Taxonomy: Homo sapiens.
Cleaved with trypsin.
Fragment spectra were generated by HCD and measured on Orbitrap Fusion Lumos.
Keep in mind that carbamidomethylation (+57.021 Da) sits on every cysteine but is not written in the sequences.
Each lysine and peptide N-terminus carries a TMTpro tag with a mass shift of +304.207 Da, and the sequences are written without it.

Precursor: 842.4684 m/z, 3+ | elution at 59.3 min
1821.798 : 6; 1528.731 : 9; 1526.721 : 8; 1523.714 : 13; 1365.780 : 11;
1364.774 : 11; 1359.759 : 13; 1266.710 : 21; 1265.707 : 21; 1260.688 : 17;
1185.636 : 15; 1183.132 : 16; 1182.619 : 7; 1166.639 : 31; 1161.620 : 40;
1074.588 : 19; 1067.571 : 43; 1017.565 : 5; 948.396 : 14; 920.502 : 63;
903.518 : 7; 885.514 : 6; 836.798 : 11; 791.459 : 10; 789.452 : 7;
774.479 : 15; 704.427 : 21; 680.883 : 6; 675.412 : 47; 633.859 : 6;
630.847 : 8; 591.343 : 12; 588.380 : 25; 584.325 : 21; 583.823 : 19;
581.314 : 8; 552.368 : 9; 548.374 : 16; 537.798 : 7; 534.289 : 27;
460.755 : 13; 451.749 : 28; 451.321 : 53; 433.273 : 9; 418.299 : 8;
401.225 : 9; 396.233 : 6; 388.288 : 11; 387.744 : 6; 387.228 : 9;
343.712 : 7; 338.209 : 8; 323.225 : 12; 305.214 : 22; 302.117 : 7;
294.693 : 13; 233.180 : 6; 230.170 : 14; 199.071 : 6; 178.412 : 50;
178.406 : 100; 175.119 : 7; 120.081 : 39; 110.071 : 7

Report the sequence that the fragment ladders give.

The precursor at m/z 842.4684, charge 3+, has a neutral mass of 2524.383 Da.

y ladder from the C-terminus, baseline water + proton = 19.018:
y1 451.321: +432.303 = K(+304.21)
y2 588.380: +137.059 = H
y3 675.412: +87.032 = S
y4 774.479: +99.067 = V
y5 903.518: +129.039 = E
y6 1017.565: +114.047 = N
y7 1074.588: +57.023 = G
y8 1161.620: +87.032 = S
y9 1260.688: +99.068 = V
y10 1359.759: +99.071 = V
Step from the final y ion to the whole peptide (MH+): 1165.63 = a stretch of undetermined residues

Reading from the N-terminal end, the b series starts at a proton (1.007):
b1 433.273: +432.266 = Q with the terminal +304.21
b3 591.343: +158.070 = perhaps A + S, or G + T (order unknown)
b4 704.427: +113.084 = L/I
b5 791.459: +87.032 = S
b6 920.502: +129.043 = E
b7 1067.571: +147.069 = F
b8 1166.639: +99.068 = V
b9 1265.707: +99.068 = V
b10 1364.774: +99.067 = V

Reading, N- to C-terminus: Q[gap 158.070]LSEFVVVSGNEVSHK (unresolved stretches are given as masses). Leu and Ile weigh the same, so both are written L.

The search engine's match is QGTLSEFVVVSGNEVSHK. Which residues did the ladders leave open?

GT accounts for the 158.070 gap (calc. 158.069).
The peptide's calculated mass is 2524.378 Da.

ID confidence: 99%
Fragment annotation:
imm. H: 110.071
imm. F: 120.081
y2++: 294.693
tag ion: 305.214
y3++: 338.209
y4++: 387.744
b1+: 433.273
y1+: 451.321
y7++: 537.798
y8++: 581.314
y2+: 588.380
b3+: 591.343
y9++: 630.847
y3+: 675.412
b4+: 704.427
y4+: 774.479
b5+: 791.459
precursor-NH3+++: 836.798
y5-H2O+: 885.514
y5+: 903.518
b6+: 920.502
y6+: 1017.565
b7+: 1067.571
y7+: 1074.588
y8+: 1161.620
b8+: 1166.639
y9+: 1260.688
b9+: 1265.707
b9+ isotope: 1266.710
y10+: 1359.759
b10+: 1364.774
b10+ isotope: 1365.780